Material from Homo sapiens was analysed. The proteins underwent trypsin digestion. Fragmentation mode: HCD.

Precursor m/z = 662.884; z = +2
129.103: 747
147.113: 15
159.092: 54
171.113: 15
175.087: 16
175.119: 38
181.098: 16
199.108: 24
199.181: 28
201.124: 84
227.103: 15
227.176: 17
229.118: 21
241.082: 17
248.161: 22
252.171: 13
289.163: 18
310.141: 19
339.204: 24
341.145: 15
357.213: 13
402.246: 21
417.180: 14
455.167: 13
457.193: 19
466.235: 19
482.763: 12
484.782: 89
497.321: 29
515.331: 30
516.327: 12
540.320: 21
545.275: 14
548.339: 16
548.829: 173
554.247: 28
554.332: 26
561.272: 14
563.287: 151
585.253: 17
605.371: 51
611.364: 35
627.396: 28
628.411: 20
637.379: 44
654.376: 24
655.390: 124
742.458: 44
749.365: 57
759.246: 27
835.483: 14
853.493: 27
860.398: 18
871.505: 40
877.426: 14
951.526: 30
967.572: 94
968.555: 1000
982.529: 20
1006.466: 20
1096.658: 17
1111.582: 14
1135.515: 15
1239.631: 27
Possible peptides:
#1 DLKPQ(deam)NLLINR 0.95
Modified residues: deamidation on Q5; Calculated monoisotopic mass: 1323.7510 Da; Share of listed intensity explained: 50%; Source protein: Cyclin-dependent kinase 5 (CDK5, Q00535); Position in protein: 126-136; Organism: Homo sapiens; Precursor neutral mass: 1323.753 Da
Assignments: y8 (968.555), y9^2 (548.829), y8^2 (484.782), a2 (201.124), y10^2 (605.371), y6 (742.458), y7 (871.505), y1 (175.119), y4 (515.331), y8-NH3 (951.526), y4-H2O (497.321), int(LL-CO) (199.181), b3-H2O (339.204), parent-NH3^2 (654.376), int(PQ(deam)-CO) (199.108), y9-NH3^2 (540.320), b2 (229.118), y3 (402.246), y5 (628.411), y2 (289.163), y9 (1096.658), int(LL) (227.176), int(PQ(deam)) (227.103), int(PQ(deam)N) (341.145), b3 (357.213)